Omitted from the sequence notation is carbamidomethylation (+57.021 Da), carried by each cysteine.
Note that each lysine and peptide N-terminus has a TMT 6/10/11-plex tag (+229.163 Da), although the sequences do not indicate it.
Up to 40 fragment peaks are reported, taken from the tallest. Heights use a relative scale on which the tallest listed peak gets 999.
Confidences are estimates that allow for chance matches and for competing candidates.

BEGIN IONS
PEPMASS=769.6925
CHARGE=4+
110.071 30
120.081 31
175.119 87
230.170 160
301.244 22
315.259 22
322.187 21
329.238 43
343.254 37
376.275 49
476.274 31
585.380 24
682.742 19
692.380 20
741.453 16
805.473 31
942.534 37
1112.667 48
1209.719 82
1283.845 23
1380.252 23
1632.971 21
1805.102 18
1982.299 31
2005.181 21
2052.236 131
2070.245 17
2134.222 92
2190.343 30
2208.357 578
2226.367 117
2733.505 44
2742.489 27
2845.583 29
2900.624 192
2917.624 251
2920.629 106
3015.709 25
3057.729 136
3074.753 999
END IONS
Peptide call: IIEIEDEAEKWQKEKDR
Conf.: 90%
PTMs: only the fixed ones
Chemical formula: C126[13C]16H231N29[15N]4O41
Bond coverage: 6 of 16
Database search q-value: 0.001
From protein: Tripartite motif-containing protein 29 (TRIM29, Q14134)
Residues: 282-298
Observed mass: 3074.741 Da
Stretches of unproven order: I2-E3, I4-D6, A8-E9, K10-D16
Fragment matches: 175.12 (y1), 230.17 (cleaved tag), 315.26 (a1), 343.25 (b1), 585.38 (b3), 942.53 (b6), 1805.10 (y8), 2005.18 (y10), 2134.22 (y11), 2733.51 (y16)

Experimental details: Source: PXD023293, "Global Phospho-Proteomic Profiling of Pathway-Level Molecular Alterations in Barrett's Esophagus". The sample material stems from Homo sapiens. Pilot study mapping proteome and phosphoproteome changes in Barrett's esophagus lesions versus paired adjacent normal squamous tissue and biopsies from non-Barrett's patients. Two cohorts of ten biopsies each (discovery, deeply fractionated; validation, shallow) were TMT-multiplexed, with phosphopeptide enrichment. Sample conditions: material: esophageal biopsy; multiplexed: Barrett's esophagus, paired adjacent normal and non-Barrett's control biopsies. The peptides result from digestion with trypsin. Which instrument? Q Exactive HF-X. Fragments with a clear isotope pattern were recalculated as singly charged ions.